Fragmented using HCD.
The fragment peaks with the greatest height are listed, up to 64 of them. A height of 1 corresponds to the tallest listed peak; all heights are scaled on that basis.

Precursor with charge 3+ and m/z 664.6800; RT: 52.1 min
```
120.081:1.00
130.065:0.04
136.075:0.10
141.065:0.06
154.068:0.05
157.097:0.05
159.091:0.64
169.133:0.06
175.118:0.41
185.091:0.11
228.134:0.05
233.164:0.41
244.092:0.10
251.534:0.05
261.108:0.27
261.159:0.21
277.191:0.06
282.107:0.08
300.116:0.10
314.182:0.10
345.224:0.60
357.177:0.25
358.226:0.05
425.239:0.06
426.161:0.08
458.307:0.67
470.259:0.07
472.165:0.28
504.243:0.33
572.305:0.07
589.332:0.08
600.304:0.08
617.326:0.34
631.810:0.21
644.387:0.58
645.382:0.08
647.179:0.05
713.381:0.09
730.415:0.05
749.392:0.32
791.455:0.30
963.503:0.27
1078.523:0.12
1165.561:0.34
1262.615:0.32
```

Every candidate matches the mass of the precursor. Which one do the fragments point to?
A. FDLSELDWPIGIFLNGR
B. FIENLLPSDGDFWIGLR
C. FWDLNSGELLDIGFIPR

(B)

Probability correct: 99%
Fragment matches:
- 120.081: F immonium
- 458.307: y4
- 159.091: W immonium
- 345.224: y3
- 644.387: y5
- 175.118: y1
- 233.164: a2
- 1165.561: y10
- 617.326: b5
- 504.243: b4
- 1262.615: y11
- 791.455: y6
- 472.165: internal PSDGD
- 963.503: y8
- 357.177: internal IEN
- 261.159: b2
- 631.810: y11++
- 1078.523: y9
- 185.091: internal PS
- 314.182: y5-NH3++
- 244.092: internal EN
- 300.116: internal PSD
- 713.381: b6-NH3
- 600.304: b5-NH3
- 282.107: internal PSD-H2O
- 589.332: a5
- 470.259: internal IENL
- 730.415: b6
- 157.097: internal PS-CO
- 228.134: internal NL